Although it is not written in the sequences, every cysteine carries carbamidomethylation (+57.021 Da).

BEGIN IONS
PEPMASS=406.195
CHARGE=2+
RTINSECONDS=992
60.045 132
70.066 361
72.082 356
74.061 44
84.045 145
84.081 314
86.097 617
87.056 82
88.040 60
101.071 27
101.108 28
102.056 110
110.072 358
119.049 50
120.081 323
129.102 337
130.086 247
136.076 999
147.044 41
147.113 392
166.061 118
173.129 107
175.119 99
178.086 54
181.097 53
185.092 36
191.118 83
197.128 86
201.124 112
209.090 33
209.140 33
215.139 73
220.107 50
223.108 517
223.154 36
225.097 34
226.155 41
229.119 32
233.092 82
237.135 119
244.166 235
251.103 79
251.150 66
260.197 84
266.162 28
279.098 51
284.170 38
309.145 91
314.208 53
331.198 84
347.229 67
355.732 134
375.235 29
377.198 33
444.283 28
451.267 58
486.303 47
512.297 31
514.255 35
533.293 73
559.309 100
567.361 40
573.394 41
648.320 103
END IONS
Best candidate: YDADSLK (firm)
Chemical formula: C35H54N8O14; Share of listed intensity explained: 42%; Backbone bonds with an ion: 5 of 6; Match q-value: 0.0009; Observed mass: 810.375 Da
Fragment matches: [(147.113, "y1"), (260.197, "y2"), (347.229, "y3"), (533.293, "y5"), (648.320, "y6"), (279.098, "b2"), (129.102, "y1-H2O"), (130.086, "y1-NH3"), (251.103, "a2"), (60.045, "Imm-S"), (84.081, "Imm-K-NH3"), (86.097, "Imm-L/I"), (88.040, "Imm-D"), (101.108, "Imm-K"), (136.076, "Imm-Y")]

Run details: Digestion enzyme: trypsin. Frag. method: HCD.